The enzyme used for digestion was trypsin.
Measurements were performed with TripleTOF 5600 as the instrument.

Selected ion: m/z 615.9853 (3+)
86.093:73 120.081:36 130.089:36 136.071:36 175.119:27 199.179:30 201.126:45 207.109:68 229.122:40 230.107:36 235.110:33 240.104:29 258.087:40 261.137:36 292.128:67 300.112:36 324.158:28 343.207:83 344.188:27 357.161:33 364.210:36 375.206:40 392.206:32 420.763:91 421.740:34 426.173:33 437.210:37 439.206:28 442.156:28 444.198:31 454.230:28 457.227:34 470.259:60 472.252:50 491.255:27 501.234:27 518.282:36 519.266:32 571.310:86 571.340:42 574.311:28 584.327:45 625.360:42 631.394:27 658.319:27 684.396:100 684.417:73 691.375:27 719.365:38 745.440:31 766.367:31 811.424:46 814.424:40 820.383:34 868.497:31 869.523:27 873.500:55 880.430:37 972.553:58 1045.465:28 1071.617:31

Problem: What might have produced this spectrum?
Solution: SFGVQPC[Carbamidomethyl]VSTVLVEPAR, 99%

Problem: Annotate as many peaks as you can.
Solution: Imm-F at 120.081, y1 at 175.119, a2 at 207.109, b2 at 235.110, b3 at 292.128, y3 at 343.207, internal-PC[Carbamidomethyl]V at 357.161, y4 at 472.252, b5 at 519.266, y5 at 571.310, y6 at 684.396, b10-H2O at 1045.465

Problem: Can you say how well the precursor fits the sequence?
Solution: Error in ppm: -6.2 (calculated m/z 615.9891).

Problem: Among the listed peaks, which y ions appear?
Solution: y1, y3, y4, y5 and y6.

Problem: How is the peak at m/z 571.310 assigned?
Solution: m/z 571.310 represents y5, namely the last 5 residues (VEPAR), charge 1+.